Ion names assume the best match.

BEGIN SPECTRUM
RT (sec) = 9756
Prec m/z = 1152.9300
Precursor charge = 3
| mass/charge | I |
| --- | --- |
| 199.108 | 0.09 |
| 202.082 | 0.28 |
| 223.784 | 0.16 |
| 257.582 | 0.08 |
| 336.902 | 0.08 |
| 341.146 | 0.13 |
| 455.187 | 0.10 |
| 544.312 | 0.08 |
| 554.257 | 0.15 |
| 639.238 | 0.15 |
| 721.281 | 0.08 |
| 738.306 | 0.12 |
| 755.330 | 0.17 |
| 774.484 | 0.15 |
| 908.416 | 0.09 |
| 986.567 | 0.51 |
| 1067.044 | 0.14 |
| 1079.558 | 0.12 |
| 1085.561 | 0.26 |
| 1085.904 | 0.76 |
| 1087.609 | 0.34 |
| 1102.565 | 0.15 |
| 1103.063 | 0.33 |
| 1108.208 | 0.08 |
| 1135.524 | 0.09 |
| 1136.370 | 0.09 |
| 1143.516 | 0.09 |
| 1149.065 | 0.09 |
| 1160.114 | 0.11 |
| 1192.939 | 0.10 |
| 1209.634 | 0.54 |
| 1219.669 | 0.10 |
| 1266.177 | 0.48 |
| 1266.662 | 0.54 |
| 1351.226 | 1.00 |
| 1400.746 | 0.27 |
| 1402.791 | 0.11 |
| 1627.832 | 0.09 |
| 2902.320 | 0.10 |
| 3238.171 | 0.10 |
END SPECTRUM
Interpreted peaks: [(774.484, "y7"), (986.567, "y9 +PD"), (1087.609, "y10 +T"), (544.312, "y10++"), (1402.791, "y13 +TTL"), (1067.044, "y19++"), (1102.565, "y20++ +A"), (1209.634, "y22++ +TL"), (1266.177, "y23++ +I"), (1351.226, "y25++ +GL"), (1400.746, "y26++ +V"), (1627.832, "y30++"), (202.082, "b2 +SN"), (755.330, "b7"), (639.238, "b6-NH3"), (738.306, "b7-NH3"), (908.416, "b9-NH3"), (199.108, "internal-TP"), (341.146, "internal-NPE"), (455.187, "internal-NPEN"), (554.257, "internal-PENNV"), (1103.063, "y20++ isotope")]
Putative IDs:
* SNPENNVGLITLANDC(cam)EVLTTLTPDTGRILSK with an M+1 precursor - fairly confident
Modified residues: carbamidomethylation on C16; Explained intensity: 65%; Cleavages seen: 11 of 31; Source protein: 26S proteasome non-ATPase regulatory subunit 4 (PSMD4, P55036); Protein positions: 43-74; Organism: Homo sapiens

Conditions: The sample is from Homo sapiens. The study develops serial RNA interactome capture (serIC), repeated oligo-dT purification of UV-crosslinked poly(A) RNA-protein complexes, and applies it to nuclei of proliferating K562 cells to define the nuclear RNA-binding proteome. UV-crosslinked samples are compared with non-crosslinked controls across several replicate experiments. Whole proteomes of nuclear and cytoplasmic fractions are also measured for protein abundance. Experimental condition: strain: K562; material: cytoplasmic fraction; extract: total protein; method: nanoLC-MS/MS Q Exactive Plus, data-dependent; fraction: unfractionated. Digestion: trypsin. The peptide ions were fragmented by HCD.